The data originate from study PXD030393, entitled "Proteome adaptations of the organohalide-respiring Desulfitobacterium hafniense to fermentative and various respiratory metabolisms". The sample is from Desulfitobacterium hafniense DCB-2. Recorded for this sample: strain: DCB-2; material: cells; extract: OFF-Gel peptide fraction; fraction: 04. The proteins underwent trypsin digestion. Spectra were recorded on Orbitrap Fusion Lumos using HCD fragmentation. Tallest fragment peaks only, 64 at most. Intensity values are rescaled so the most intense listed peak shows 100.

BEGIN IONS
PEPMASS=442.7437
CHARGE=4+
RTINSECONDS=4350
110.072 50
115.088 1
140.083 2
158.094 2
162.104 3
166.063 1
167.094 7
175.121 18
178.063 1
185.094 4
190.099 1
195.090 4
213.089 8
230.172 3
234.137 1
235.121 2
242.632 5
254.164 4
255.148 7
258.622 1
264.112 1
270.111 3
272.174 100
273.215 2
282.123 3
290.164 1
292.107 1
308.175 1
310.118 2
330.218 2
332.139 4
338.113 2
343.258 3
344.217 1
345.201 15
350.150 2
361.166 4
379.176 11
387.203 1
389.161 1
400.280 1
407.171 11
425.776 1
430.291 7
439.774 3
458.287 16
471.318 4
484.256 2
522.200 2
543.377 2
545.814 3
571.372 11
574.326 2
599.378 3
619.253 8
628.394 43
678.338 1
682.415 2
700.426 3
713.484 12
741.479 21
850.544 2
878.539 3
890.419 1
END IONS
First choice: [+229.1629]-DLLGLHPDGHPDPR - confident, 99%
Modified residues: a TMT 6/10/11-plex tag on the N-terminus; Cleavages seen: 12 of 13; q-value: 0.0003; Protein: NADH dehydrogenase (Ubiquinone) 30 kDa subunit (Dhaf_4284, B8FUL9); Position in protein: 117-130; Taxon: Desulfitobacterium hafniense; Stretches of unproven order: P7-D8
Annotated peaks: 272.174: y2, 110.072: imm(H), 628.394: b4, 741.479: b5, 175.121: y1, 458.287: b2, 345.201: b1, 713.484: a5, 407.171: internal-HPDG, 571.372: b3, 213.089: internal-PD, 619.253: internal-PDGHPD, 255.148: y2-NH3, 167.094: internal-GH-CO, 430.291: a2, 242.632: y4²⁺, 185.094: internal-PD-CO, 195.090: internal-GH, 254.164: y2-H2O, 270.111: internal-PDG, 545.814: b8²⁺, 230.172: whole tag, 878.539: b6, 439.774: b6²⁺, 850.544: a6, 235.121: internal-HP, 484.256: y4, 543.377: a3, 350.150: internal-HPD, 158.094: y1-NH3, 310.118: internal-DGH, 574.326: b9²⁺, 890.419: y8, 678.338: y6, 387.203: y3, 308.175: internal-GLH